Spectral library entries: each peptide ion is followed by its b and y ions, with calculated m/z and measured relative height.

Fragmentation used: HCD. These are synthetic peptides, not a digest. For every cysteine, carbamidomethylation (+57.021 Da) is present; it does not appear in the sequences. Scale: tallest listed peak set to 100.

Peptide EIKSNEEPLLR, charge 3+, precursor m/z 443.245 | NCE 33
175.119  19.4 = y1
243.134  0.7 = b2
249.674  22.3 = y4(2+)
288.203  15.1 = y2
371.229  0.5 = b3
401.287  22.3 = y3
458.261  0.7 = b4
498.340  100.0 = y4
572.304  1.0 = b5
627.382  4.0 = y5
701.346  2.6 = b6
756.425  0.5 = y6
830.389  0.4 = b7
870.468  0.5 = y7
957.500  1.1 = y8

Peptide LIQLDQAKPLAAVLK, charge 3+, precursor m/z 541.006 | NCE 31
147.113  21.1 = y1
227.175  22.4 = b2
260.197  25.8 = y2
355.234  5.9 = b3
356.242  8.3 = y7(2+)
359.265  3.1 = y3
430.302  1.8 = y4
501.340  2.2 = y5
519.837  3.8 = y10(2+)
577.351  15.1 = y11(2+)
614.424  6.6 = y6
633.893  34.4 = y12(2+)
697.922  100.0 = y13(2+)
711.476  25.4 = y7
754.464  23.0 = y14(2+)
839.571  5.9 = y8
910.608  3.0 = y9
1038.667  2.4 = y10
1153.694  4.2 = y11

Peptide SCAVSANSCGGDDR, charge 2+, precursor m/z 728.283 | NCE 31
175.119  5.8 = y1
248.070  28.5 = b2
290.146  11.4 = y2
319.107  70.7 = b3
418.175  10.9 = b4
766.278  9.6 = y7
880.321  28.8 = y8
951.358  22.4 = y9
1038.391  100.0 = y10
1137.459  19.9 = y11
1208.496  27.7 = y12

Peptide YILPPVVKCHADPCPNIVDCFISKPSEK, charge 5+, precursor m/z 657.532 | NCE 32
147.113  11.9 = y1
276.155  3.0 = y2
277.155  100.0 = b2
338.187  1.9 = y6(2+)
363.187  3.5 = y3
390.239  11.9 = b3
394.729  5.4 = y7(2+)
437.220  1.0 = y11(3+)
460.240  54.3 = y4
465.248  1.1 = b12(3+)
468.263  2.5 = y8(2+)
487.292  2.1 = b4
545.280  15.6 = y14(3+)
548.279  21.2 = y9(2+)
550.943  1.3 = b14(3+)
584.344  1.7 = b5
588.335  11.0 = y5
605.792  31.0 = y10(2+)
630.974  6.9 = y16(3+)
639.855  1.6 = b11(2+)
655.326  42.5 = y11(2+)
675.367  41.5 = y6
697.368  5.0 = b12(2+)
711.869  14.0 = y12(2+)
768.890  10.3 = y13(2+)
788.451  20.4 = y7
817.416  33.9 = y14(2+)
825.910  6.8 = b14(2+)
931.458  5.4 = b16(2+)
933.121  13.3 = y24(3+)
935.520  11.2 = y8
945.958  10.8 = y16(2+)
965.471  2.7 = y25(3+)
1095.550  7.2 = y9
1210.577  17.2 = y10
1309.646  7.8 = y11
1633.825  2.5 = y14